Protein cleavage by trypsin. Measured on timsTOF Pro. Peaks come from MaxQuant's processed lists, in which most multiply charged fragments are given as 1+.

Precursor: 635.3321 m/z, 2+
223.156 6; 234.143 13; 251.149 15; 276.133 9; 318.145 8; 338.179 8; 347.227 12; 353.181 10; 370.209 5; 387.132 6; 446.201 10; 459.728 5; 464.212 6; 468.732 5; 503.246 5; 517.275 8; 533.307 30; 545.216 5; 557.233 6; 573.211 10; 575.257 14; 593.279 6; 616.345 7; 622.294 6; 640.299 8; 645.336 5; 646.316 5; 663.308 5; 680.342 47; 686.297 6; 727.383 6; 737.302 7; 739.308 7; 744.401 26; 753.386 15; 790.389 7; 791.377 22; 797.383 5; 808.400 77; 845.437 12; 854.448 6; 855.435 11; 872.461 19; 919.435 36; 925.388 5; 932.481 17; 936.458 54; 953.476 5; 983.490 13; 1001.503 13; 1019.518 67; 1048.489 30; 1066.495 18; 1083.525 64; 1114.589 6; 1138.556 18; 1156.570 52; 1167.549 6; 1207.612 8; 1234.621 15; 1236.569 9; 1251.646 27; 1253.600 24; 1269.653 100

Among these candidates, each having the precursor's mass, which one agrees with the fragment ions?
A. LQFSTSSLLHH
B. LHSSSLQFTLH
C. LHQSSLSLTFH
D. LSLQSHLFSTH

Candidate B: LHSSSLQFTLH.

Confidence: 99%
Labelled peaks: {"370.21": "y3", "517.28": "y4", "645.34": "y5", "845.44": "y7", "932.48": "y8", "1019.52": "y9", "1156.57": "y10", "251.15": "b2", "338.18": "b3", "753.39": "b7", "1001.50": "b9", "1114.59": "b10", "1138.56": "y10-H2O", "983.49": "b9-H2O", "223.16": "a2", "1269.65": "p"}